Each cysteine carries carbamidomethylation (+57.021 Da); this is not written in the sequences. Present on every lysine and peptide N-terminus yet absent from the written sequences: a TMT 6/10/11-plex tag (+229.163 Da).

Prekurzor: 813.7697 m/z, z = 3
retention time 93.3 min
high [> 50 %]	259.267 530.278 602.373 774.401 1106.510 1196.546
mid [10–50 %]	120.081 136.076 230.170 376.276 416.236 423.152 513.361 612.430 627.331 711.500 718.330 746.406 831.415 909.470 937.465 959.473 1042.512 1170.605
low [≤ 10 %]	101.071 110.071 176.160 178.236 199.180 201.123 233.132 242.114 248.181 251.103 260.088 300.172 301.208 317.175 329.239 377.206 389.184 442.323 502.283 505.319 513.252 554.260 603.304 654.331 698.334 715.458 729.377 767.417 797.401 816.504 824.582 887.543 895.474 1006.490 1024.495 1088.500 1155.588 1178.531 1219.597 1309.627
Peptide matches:
  M(+15.99)PEDLQM(+15.99)LVFSATIPEK	99%
Molecular formula: C103[13C]8H181N21[15N]2O33S2 | Monoisotopic mass: 2438.2843 Da | Precursor error: +1.2 ppm | Cleavages seen: 13 of 16 | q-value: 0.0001 | Source protein: DEAD-box ATP-dependent RNA helicase CshB (cshB, P54475) | Residues: 177-193 | Order not shown by the fragments: P2-E3, V9-S11
Peak labels: {"y1": 376.28, "y2": 505.32, "y3": 602.37, "y4": 715.46, "y5": 816.50, "y6": 887.54, "b1": 377.21, "b3": 603.30, "b4": 718.33, "b5": 831.42, "b6": 959.47, "b7": 1106.51, "b8": 1219.60, "b4-CH4SO": 654.33, "b5-CH4SO": 767.42, "b6-CH4SO": 895.47, "b7-CH4SO": 1042.51, "b7-H2O": 1088.50, "b8-CH4SO": 1155.59, "LQM(+15.99) internal": 389.18, "imm Q": 101.07, "imm F": 120.08, "tag ion": 230.17}

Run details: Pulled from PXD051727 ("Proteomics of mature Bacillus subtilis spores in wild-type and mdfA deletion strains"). Sample species: Bacillus subtilis PY79. The sample: strain: PY79; material: mature spores; extract: high pH reversed-phase peptide fraction; fraction: 5. Proteins were digested with trypsin. Instrument | Orbitrap Fusion.